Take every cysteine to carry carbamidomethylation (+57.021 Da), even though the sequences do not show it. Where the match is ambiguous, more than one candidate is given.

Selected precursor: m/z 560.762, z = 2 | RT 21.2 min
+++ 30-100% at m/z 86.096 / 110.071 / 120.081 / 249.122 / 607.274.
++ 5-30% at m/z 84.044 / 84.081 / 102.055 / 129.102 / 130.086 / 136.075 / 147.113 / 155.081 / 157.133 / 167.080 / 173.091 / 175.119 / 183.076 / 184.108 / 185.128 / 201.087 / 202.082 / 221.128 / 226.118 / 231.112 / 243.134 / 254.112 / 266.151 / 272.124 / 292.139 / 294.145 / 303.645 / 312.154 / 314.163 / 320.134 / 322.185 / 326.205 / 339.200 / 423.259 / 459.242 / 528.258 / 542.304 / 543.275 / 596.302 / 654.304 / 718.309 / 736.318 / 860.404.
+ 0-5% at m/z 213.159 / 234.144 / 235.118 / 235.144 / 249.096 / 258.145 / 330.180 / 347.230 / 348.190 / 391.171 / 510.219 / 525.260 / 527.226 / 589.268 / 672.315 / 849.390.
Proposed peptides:
* EAALEPSM(ox)EK: 0.99
PTMs: oxidation on M8 | Calculated monoisotopic mass: 1119.5118 Da | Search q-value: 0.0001 | Observed mass: 1119.509 Da
Ion assignments: imm. L/I = 86.096; y5 = 607.274; y5-CH4SO = 543.275; b2 = 201.087; a2 = 173.091; y1-H2O = 129.102; b3 = 272.124; y1 = 147.113; imm. K-NH3 = 84.081; b2-H2O = 183.076; y6 = 736.318; a1 = 102.055; y6-H2O = 718.309; b3-H2O = 254.112; y1-NH3 = 130.086; imm. E-H2O = 84.044; y6-CH4SO = 672.315; y4 = 510.219; y5-H2O = 589.268; y2-H2O = 258.145

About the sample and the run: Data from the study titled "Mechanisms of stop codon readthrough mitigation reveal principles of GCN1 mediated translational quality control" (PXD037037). Species in the dataset: Caenorhabditis elegans and Homo sapiens. The digest was prepared with trypsin. MS/MS on Q Exactive HF, fragmentation by HCD.